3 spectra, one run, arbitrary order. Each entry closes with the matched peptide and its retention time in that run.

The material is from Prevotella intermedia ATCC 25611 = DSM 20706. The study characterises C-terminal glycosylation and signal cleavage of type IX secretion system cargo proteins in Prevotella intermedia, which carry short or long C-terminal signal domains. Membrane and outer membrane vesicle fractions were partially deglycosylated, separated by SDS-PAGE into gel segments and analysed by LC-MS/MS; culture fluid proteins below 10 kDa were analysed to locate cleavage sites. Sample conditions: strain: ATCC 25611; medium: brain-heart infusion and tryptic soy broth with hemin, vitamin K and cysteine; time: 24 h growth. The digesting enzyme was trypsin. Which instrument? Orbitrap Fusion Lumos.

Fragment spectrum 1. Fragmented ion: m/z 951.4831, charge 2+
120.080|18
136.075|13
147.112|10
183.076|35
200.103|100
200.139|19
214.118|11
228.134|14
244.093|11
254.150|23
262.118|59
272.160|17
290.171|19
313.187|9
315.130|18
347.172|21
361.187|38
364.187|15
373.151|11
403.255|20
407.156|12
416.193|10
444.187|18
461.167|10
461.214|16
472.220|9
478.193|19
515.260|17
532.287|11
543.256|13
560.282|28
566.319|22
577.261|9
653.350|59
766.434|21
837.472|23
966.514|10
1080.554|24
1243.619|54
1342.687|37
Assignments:
| m/z | ion |
|---|---|
| 147.112 | y1 |
| 290.171 | y2 |
| 403.255 | y3 |
| 566.319 | y4 |
| 653.350 | y5 |
| 766.434 | y6 |
| 837.472 | y7 |
| 966.514 | y8 |
| 1080.554 | y9 |
| 1243.619 | y10 |
| 1342.687 | y11 |
| 200.103 | b2 |
| 347.172 | b3 |
| 461.214 | b4 |
| 560.282 | b5 |
| 272.160 | y2-H2O |
| 183.076 | b2-NH3 |
| 444.187 | b4-NH3 |
| 543.256 | b5-NH3 |
| 532.287 | a5 |
| 214.118 | internal NV |
| 244.093 | internal NE |
| 262.118 | internal FN |
| 313.187 | internal NVV |
| 315.130 | internal NEA |
| 361.187 | internal FNV |
| 364.187 | internal ISY |
| 407.156 | internal YNE |
| 478.193 | internal YNEA |
| 120.080 | F immonium |
| 136.075 | Y immonium |
Matches: {"AQFNVVYNEAISYLE(+14.02)K": "fairly confident"}
RT: 53.7 min

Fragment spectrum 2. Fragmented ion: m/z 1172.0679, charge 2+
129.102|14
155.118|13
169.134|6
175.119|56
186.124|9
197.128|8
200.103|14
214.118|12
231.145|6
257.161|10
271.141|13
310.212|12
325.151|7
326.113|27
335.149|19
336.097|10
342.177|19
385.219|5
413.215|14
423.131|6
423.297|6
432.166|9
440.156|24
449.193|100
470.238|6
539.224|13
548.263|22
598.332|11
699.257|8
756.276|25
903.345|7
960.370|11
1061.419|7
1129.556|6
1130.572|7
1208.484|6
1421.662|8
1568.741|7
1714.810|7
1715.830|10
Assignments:
| m/z | ion |
|---|---|
| 175.119 | y1 |
| 335.149 | y2 |
| 449.193 | y3 |
| 548.263 | y4 |
| 699.257 | y5 |
| 756.276 | y6 |
| 903.345 | y7 |
| 960.370 | y8 |
| 1061.419 | y9 |
| 1208.484 | y10 |
| 214.118 | b3 |
| 342.177 | b4 |
| 413.215 | b5 |
| 470.238 | b6 |
| 598.332 | b7 |
| 432.166 | y3-NH3 |
| 325.151 | b4-NH3 |
| 186.124 | a3 |
| 385.219 | a5 |
| 169.134 | internal PV-CO |
| 197.128 | internal PV |
| 200.103 | internal AQ |
| 257.161 | internal AGK |
| 271.141 | internal AAQ |
| 310.212 | internal PVL |
| 423.297 | internal PVLL |
Matches: {"AAAQAGKPVLLDFTGFGC(+47.98)VNC(+57.02)R": "fairly confident"}
RT: 49.2 min

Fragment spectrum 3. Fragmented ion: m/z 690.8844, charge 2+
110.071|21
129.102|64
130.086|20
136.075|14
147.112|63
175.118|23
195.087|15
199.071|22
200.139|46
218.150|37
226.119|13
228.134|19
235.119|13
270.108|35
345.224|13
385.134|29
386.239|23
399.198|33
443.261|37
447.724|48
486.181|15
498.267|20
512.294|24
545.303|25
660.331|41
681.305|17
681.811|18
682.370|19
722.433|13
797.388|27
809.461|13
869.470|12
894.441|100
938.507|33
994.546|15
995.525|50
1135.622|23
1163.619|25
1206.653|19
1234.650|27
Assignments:
| m/z | ion |
|---|---|
| 147.112 | y1 |
| 218.150 | y2 |
| 386.239 | y4 |
| 443.261 | y5 |
| 869.470 | y9 |
| 228.134 | b2 |
| 512.294 | b4 |
| 722.433 | b6 |
| 809.461 | b7 |
| 938.507 | b8 |
| 995.525 | b9 |
| 498.267 | b9++ |
| 1163.619 | b11 |
| 1234.650 | b12 |
| 129.102 | y1-H2O |
| 130.086 | y1-NH3 |
| 1135.622 | y11-H2O |
| 200.139 | a2 |
| 1206.653 | a12 |
| 682.370 | p-NH3++ |
| 226.119 | internal GPA |
Matches: {"NIQRPLSQ(+0.98)GPAAK": "confident"}
RT: 23.0 min